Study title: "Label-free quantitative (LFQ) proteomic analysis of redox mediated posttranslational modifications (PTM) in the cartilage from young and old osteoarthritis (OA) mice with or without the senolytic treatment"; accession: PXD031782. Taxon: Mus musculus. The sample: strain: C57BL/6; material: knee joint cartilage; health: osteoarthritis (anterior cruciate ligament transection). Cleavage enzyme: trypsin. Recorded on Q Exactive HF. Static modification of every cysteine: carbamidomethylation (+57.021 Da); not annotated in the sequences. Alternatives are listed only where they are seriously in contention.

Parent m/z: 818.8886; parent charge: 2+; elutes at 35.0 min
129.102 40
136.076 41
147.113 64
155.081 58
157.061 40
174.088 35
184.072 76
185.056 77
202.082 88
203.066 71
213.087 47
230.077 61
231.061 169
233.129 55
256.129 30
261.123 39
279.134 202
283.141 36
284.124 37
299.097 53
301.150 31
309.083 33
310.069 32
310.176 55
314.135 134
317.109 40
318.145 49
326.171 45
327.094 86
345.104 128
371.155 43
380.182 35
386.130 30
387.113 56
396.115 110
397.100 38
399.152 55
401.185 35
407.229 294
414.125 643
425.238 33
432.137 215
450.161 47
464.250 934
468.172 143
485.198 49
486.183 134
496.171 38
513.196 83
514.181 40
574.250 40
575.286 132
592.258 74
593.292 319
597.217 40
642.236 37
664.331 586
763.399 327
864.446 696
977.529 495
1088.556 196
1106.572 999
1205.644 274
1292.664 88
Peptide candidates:
  DDNSVELTVAEGPYK	99%
Elemental formula: C70H109N17O28; Monoisotopic mass: 1635.7628 Da; Precursor mass error: -0.1 ppm; Organism: Mus musculus; Neutral mass: 1635.763 Da
Peak identities: 147.113 = y1+ | 310.176 = y2+ | 407.229 = y3+ | 464.250 = y4+ | 593.292 = y5+ | 664.331 = y6+ | 763.399 = y7+ | 864.446 = y8+ | 977.529 = y9+ | 1106.572 = y10+ | 1205.644 = y11+ | 1292.664 = y12+ | 231.061 = b2+ | 345.104 = b3+ | 432.137 = b4+ | 129.102 = y1-H2O+ | 575.286 = y5-H2O+ | 1088.556 = y10-H2O+ | 327.094 = b3-H2O+ | 414.125 = b4-H2O+ | 513.196 = b5-H2O+ | 514.181 = b5-NH3+ | 642.236 = b6-H2O+ | 203.066 = a2+ | 317.109 = a3+ | 155.081 = internal GP | 174.088 = internal NS-CO | 184.072 = internal NS-H2O | 202.082 = internal NS | 230.077 = internal DN | 233.129 = internal PY-CO | 261.123 = internal PY | 283.141 = internal NSV-H2O | 284.124 = internal EGP | 301.150 = internal NSV | 318.145 = internal GPY | 136.076 = Imm-Y